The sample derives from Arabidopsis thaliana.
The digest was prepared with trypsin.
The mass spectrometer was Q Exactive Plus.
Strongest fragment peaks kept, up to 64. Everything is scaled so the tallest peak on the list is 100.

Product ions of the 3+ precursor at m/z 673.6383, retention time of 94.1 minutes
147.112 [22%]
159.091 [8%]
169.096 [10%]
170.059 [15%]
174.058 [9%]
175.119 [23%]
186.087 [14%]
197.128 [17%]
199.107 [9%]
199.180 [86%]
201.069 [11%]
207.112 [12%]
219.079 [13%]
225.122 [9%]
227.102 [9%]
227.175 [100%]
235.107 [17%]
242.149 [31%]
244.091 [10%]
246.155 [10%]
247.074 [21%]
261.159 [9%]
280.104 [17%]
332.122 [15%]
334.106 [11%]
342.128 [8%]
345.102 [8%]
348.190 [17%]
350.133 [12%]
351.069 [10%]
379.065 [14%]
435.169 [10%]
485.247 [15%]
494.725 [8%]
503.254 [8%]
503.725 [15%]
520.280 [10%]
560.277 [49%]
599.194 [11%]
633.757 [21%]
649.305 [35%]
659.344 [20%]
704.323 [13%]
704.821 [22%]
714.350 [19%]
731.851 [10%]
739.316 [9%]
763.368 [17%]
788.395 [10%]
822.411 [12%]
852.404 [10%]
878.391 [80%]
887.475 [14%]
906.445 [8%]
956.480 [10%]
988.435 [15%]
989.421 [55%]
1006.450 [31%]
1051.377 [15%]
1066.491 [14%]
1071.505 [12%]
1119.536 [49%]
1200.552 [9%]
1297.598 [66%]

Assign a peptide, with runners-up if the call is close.
- MDSFLQPEDELTQHNSK (0.90)

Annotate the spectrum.
| m/z | ion |
|---|---|
| 147.112 | y1 |
| 348.190 | y3 |
| 485.247 | y4 |
| 714.350 | y6 |
| 956.480 | y8 |
| 1071.505 | y9 |
| 1200.552 | y10 |
| 1297.598 | y11 |
| 649.305 | y11^2+ |
| 247.074 | b2 |
| 334.106 | b3 |
| 704.323 | y12-H2O^2+ |
| 704.821 | y12-NH3^2+ |
| 219.079 | a2 |
| 332.122 | internal DSF-H2O |
| 342.128 | internal PED |
| 350.133 | internal DSF |

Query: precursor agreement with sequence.
The m/z should be 673.6423 in theory, so the error is -6.0 ppm.

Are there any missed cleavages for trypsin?
No.

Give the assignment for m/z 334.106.
For m/z 334.106, the assignment is b3: the first 3 residues (MDS), charge 1+.